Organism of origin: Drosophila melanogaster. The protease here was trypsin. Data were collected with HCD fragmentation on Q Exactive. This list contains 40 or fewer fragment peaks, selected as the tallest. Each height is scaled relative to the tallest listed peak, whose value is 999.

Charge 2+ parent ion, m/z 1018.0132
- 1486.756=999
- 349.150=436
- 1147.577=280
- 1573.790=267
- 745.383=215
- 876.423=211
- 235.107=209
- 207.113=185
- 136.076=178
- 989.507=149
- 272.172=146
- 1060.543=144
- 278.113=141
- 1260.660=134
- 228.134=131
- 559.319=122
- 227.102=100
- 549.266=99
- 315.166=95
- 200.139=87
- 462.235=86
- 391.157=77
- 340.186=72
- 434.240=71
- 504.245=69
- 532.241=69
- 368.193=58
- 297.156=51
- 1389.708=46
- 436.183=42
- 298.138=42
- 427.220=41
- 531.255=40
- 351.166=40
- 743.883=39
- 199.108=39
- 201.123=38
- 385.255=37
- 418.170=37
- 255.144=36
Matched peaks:
* 272.172 = y2+ +PR
* 385.255 = y3+ +L
* 559.319 = y5+ +SS
* 745.383 = y7+ +GE
* 876.423 = y8+ +M
* 989.507 = y9+ +L
* 1060.543 = y10+ +A
* 1147.577 = y11+ +S
* 1260.660 = y12+ +L
* 1389.708 = y13+ +E
* 1486.756 = y14+ +P
* 743.883 = y14++
* 1573.790 = y15+ +S
* 235.107 = b2+ +AY
* 349.150 = b3+ +N
* 462.235 = b4+ +L
* 549.266 = b5+ +S
* 255.144 = y2-NH3+
* 531.255 = b5-H2O+
* 532.241 = b5-NH3+
* 207.113 = a2+
* 434.240 = a4+
* 199.108 = internal PE-CO
* 200.139 = internal NL-CO
* 201.123 = internal LS
* 227.102 = internal PE
* 228.134 = internal NL
* 278.113 = internal YN
* 297.156 = internal NLS-H2O
* 315.166 = internal NLS
* 340.186 = internal PEL
* 427.220 = internal LSPE
* 136.076 = immonium Y
Candidate: AYNLSPELSALMGESSLPR (prob. 99%)
Mods: none
Molecular formula: C88H143N23O30S
Calculated mass: 2034.0092 Da
Backbone bonds with an ion: 14 of 18
Protein: LD45195p (Non2, Q9VZY0)
Position in protein: 171-189
Organism: Drosophila melanogaster